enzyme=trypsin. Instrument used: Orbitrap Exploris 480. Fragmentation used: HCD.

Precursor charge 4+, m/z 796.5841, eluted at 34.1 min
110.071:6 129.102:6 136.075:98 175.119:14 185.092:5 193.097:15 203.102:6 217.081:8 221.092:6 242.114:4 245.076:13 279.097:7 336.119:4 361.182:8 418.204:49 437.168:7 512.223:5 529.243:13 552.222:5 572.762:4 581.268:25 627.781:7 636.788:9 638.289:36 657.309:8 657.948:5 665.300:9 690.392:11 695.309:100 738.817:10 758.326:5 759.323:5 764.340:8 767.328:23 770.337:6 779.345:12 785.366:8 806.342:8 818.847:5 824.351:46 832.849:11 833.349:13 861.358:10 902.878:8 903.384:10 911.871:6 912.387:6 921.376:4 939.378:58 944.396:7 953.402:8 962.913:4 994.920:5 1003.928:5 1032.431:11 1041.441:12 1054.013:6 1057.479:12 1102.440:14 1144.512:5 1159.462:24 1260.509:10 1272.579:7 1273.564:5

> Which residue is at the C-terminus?
Arginine, i.e. R.

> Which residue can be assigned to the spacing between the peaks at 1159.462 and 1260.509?
They sit 101.047 apart, and that matches threonine (T) (residue mass 101.048).

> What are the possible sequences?
  LPGHHDQSGQSQGM(ox)GMGTTTGYDEGGYGGER [0.98]

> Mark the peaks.
695.309 y7; 136.075 Y immonium; 939.378 y9; 418.204 y4; 824.351 y8; 638.289 y6; 581.268 y5; 1159.462 y11; 767.328 b15^2; 193.097 internal GY-CO; 175.119 y1; 1102.440 y10; 245.076 internal DE; 833.349 b16^2 isotope; 529.243 b10^2; 1057.479 b10; 1041.441 b21^2; 1032.431 b21-H2O^2; 832.849 b16^2; 738.817 b14^2; 903.384 b18-H2O^2 isotope; 861.358 b17^2; 1260.509 y12; 665.300 b13^2; 636.788 b12^2; 806.342 y8-H2O; 953.402 b19-H2O^2; 902.878 b18-H2O^2; 361.182 y3; 217.081 internal DE-CO; 785.366 b7; 657.309 b6; 279.097 internal YD; 1272.579 b12; 437.168 internal TGYD; 627.781 b12-H2O^2; 912.387 b9-NH3; 110.071 H immonium; 221.092 internal GY; 203.102 internal TT; 1144.512 b11; 758.326 b15-H2O^2; 1003.928 b20-H2O^2; 185.092 internal TT-H2O; 336.119 internal GYD; 921.376 y9-H2O; 572.762 b11^2

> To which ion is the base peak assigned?
At m/z 695.309 the ion is y7, which denotes the last 7 residues (GGYGGER), charge 1+.

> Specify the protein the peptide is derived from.
(rape) hypothetical protein (DARMORV10_C09P11940.1, A0A816IQU4, Brassica napus), residues 129 to 159.

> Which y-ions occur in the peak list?
y1, y3, y4, y5, y6, y7, y8, y9, y10, y11 and y12.